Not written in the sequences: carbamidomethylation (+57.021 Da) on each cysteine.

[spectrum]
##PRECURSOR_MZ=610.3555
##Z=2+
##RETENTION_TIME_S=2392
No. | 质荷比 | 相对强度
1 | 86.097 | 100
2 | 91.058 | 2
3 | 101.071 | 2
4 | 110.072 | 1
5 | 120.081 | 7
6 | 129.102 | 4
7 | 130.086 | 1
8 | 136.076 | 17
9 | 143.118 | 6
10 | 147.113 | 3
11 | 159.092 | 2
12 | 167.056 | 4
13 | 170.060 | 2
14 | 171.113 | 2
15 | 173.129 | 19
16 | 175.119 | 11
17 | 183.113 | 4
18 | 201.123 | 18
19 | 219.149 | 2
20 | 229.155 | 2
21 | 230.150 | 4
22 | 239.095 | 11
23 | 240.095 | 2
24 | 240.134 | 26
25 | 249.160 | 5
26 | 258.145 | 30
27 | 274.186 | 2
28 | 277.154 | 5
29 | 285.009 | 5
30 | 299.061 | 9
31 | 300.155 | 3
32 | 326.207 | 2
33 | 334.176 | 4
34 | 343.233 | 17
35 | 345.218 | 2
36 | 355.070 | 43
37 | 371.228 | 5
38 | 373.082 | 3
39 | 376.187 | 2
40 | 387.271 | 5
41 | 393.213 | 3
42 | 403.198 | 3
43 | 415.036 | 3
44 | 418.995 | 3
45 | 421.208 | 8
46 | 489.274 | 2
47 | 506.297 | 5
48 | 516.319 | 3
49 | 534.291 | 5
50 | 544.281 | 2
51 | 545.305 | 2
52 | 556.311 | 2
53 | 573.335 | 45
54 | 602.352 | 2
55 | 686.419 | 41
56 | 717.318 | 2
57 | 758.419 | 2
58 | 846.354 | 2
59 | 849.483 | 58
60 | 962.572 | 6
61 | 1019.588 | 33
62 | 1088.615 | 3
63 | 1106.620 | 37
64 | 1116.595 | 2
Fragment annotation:
175.119 y1
274.186 y2
387.271 y3
516.319 y4
573.335 y5
686.419 y6
849.483 y7
962.572 y8
1019.588 y9
1106.620 y10
201.123 b2
258.145 b3
371.228 b4
534.291 b5
556.311 y5-NH3
1088.615 y10-H2O
545.305 y10-NH3++
183.113 b2-H2O
240.134 b3-H2O
173.129 a2
230.150 a3
343.233 a4
506.297 a5
143.118 int(GL-CO)
171.113 int(GL)
249.160 int(LY-CO)
277.154 int(LY)
300.155 int(LGE)
334.176 int(GLY)
421.208 int(SGLY)
86.097 imm(L/I)
136.076 imm(Y)
Interpretation: ISGLYLGELVR
Certainty: 99%
Competing matches: n/a
Elemental formula: C56H94N14O16 | Theoretical neutral mass: 1218.6972 Da | Mass error: -0.6 ppm | From protein: Hexokinase HKDC1 (HKDC1, Q2TB90) | Protein positions: 297-307 | Neutral mass: 1218.696 Da | Residues whose order the peaks leave open: none

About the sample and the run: The sample originates from Homo sapiens. The sample: run type: fraction series; strain: MHCC97H; material: cells; health: hepatocellular carcinoma; method: Q Exactive, data-dependent LC-MS/MS; fraction: fraction 14. Frag. method: HCD.